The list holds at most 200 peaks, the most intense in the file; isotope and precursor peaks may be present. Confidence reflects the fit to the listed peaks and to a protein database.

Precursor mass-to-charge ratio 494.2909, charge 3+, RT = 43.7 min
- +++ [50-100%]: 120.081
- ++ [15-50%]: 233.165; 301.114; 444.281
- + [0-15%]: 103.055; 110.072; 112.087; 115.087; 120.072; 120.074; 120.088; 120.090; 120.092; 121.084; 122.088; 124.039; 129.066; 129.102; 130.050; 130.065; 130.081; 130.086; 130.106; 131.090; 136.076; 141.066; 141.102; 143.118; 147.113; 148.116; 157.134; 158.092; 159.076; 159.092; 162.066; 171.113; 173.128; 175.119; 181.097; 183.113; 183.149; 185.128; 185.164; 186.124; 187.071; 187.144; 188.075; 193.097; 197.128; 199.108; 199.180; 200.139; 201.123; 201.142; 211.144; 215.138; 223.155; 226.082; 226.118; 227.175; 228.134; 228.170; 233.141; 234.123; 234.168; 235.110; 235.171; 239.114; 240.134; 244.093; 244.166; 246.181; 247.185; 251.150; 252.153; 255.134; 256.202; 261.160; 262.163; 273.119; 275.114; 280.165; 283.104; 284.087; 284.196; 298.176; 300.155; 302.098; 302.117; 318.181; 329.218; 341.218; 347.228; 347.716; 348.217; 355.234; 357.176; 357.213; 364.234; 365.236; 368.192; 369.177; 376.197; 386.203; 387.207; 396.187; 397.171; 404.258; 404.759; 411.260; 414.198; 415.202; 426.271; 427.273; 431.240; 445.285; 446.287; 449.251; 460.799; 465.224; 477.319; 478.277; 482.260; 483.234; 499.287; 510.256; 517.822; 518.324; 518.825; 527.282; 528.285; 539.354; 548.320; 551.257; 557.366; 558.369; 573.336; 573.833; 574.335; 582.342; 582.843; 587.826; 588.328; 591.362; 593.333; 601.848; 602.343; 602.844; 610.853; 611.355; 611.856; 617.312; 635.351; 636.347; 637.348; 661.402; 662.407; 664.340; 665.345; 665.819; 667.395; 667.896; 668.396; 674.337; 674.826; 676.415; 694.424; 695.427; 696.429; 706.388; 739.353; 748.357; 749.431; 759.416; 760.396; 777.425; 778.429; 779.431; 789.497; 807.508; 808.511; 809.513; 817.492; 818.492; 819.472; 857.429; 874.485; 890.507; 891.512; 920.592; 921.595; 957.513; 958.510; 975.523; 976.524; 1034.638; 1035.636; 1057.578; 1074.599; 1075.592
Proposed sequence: FIGENIIHLPTVK
Posterior probability: 99%
Modified residues: none
Elemental formula: C70H113N17O18
Calculated monoisotopic mass: 1479.8449 Da
Mass error: +4.0 ppm
Intensity explained: 79%
Bond coverage: 12 of 12
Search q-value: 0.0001
Protein's organism: Acetivibrio thermocellus
Order not shown by the fragments: none
Peaks accounted for: 120.081 is imm. F | 233.165 is a2 | 444.281 is y4 | 301.114 is GEN internal | 147.113 is y1 | 694.424 is y6 | 807.508 is y7 | 610.853 is y11^2 | 187.071 is GE internal | 130.086 is y1-NH3 | 129.102 is y1-H2O | 611.355 is y11^2 M+1 | 234.168 is a2 M+1 | 557.366 is y5 | 414.198 is IGEN internal | 110.072 is imm. H | 159.076 is GE-CO internal | 445.285 is y4 M+1 | 200.139 is NI-CO internal | 246.181 is y2 | 808.511 is y7 M+1 | 251.150 is IH internal | 695.427 is y6 M+1 | 261.160 is b2 | 143.118 is IG-CO internal | 364.234 is IIH internal | 426.271 is y4-H2O | 228.134 is NI internal | 611.856 is y11^2 M+2 | 517.822 is y9^2 | 347.716 is y6^2 | 302.117 is GEN internal M+1 | 558.369 is y5 M+1 | 201.123 is TV internal | 920.592 is y8 | 223.155 is IH-CO internal | 1034.638 is y9 | 171.113 is IG internal | 181.097 is PT-H2O internal | 347.228 is y3 | 280.165 is PTV-H2O internal | 518.324 is y9^2 M+1 | 667.395 is y12^2 | 602.343 is y11-NH3^2 | 404.258 is y7^2 | 809.513 is y7 M+2 | 415.202 is IGEN internal M+1 | 244.093 is EN internal | 1035.636 is y9 M+1 | 199.180 is II-CO internal | 667.896 is y12^2 M+1 | 478.277 is NIIH internal | 183.113 is TV-H2O internal | 298.176 is PTV internal | 199.108 is PT internal | 228.170 is y2-H2O | 539.354 is y5-H2O | 226.082 is EN-H2O internal | 601.848 is y11-H2O^2 | 283.104 is GEN-H2O internal | 173.128 is TV-CO internal | 676.415 is y6-H2O | 921.595 is y8 M+1 | 300.155 is IGE internal | 602.844 is y11-NH3^2 M+1 | 148.116 is y1 M+1 | 348.217 is y6^2 M+1 | 696.429 is y6 M+2 | 460.799 is y8^2 | 201.142 is NI-CO internal M+1 | 188.075 is GE internal M+1 | 211.144 is LP internal | 582.342 is y10^2 | 411.260 is LPTV internal | 427.273 is y4-H2O M+1 | 183.149 is LP-CO internal | 582.843 is y10^2 M+1 | 404.759 is y7^2 M+1 | 341.218 is NII internal | 573.833 is y10-NH3^2 | 449.251 is HLPT internal | 365.236 is IIH internal M+1 | 329.218 is y3-H2O | 573.336 is y10-H2O^2 | 477.319 is IIHL internal | 318.181 is b3 | 247.185 is y2 M+1 | 252.153 is IH internal M+1 | 789.497 is y7-H2O | 668.396 is y12^2 M+2 | 518.825 is y9^2 M+2 | 227.175 is II internal | 235.171 is a2 M+2 | 446.287 is y4 M+2 | 357.176 is ENI internal | 131.090 is y1-NH3 M+1 | 262.163 is b2 M+1 | 574.335 is y10-NH3^2 M+1

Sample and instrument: Experimental condition: organism: SEM1b microbial consortium (Ruminiclostridium thermocellum, Coprothermobacter proteolyticus, Methanothermobacter thermautotrophicus and others); material: cells from culture; medium: spruce cellulose medium; time: 23 h. Digestion protease: trypsin. The instrument in this experiment was Q Exactive; ions were fragmented by HCD.